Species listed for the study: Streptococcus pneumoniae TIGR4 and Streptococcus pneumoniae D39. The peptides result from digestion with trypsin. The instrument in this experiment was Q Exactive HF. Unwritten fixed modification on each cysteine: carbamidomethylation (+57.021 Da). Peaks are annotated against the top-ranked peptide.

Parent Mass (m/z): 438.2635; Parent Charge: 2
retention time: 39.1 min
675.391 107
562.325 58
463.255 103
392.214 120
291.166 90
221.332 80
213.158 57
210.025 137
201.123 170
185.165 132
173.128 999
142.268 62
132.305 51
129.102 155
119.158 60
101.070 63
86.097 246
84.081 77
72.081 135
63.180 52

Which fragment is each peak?
291.166: y3; 392.214: y4; 463.255: y5; 562.325: y6; 675.391: y7; 201.123: b2; 129.102: y1-H2O; 173.128: a2; 185.165: int. VI-CO; 213.158: int. VI; 72.081: immonium V; 84.081: immonium K-NH3; 86.097: immonium L/I

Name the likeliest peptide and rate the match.
1. TVIVATGSK 99%

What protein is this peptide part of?
Thioredoxin reductase (trxB, A0A0H2ZQI7, Streptococcus pneumoniae), residues 102 to 110.